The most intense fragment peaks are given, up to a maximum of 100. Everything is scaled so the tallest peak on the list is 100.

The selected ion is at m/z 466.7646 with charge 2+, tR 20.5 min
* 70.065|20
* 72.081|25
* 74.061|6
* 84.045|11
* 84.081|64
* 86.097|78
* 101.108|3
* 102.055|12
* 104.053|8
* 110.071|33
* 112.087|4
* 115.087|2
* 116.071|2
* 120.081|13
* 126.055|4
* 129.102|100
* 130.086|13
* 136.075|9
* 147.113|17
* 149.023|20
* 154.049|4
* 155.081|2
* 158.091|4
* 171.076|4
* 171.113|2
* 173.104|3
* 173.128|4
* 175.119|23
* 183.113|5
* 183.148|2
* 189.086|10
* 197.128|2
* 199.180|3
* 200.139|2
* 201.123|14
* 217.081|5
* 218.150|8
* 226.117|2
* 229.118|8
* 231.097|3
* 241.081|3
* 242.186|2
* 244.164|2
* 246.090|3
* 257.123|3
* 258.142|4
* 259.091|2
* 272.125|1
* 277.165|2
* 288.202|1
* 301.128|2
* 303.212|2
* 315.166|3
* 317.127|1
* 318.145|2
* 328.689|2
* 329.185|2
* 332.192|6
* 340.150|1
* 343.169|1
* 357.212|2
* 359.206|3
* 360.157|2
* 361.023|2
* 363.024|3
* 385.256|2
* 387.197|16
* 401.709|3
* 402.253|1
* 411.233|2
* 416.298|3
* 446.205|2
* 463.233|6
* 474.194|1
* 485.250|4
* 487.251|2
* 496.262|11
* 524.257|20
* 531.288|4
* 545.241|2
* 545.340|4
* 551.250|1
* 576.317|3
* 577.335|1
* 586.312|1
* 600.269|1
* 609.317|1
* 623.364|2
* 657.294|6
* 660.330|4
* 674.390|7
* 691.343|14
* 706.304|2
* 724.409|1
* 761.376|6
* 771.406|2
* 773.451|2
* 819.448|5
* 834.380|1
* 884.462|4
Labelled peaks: 147.113 y1 +K; 218.150 y2 +A; 332.192 y3 +N; 463.233 y4 +M; 576.317 y5 +I; 691.343 y6 +D; 242.186 b2 +LK; 357.212 b3 +D; 129.102 y1-H2O; 130.086 y1-NH3; 200.139 y2-H2O; 201.123 y2-NH3; 315.166 y3-NH3; 446.205 y4-NH3; 401.709 y7-NH3(2+); 317.127 internal-MNA; 360.157 internal-DIM; 84.081 K-NH3 immonium; 86.097 L/I immonium; 101.108 K immonium; 104.053 M immonium
Sequence: LKDIMNAK - 99%
Modifications: none; Formula: C40H73N11O12S; Error: -1.5 ppm; Matched intensity: 46%; Cleavages seen: 6 of 7; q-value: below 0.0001; Neutral mass: 931.515 Da; Stretches of unproven order: L1-K2
Likely co-fragmented peptide: RTEHLTEENLR, charge 3, m/z 466.58; its peaks: 175.119 y1; 288.202 y2; 387.197 b3; 524.257 b4; 531.288 y4; 660.330 y5; 761.376 y6

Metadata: Organism of origin: Schistosoma mansoni. Sample conditions: material: male posterior third (back end); time: adult, 45 days after mouse infection; sex: male. The protein sample was treated with trypsin for digestion.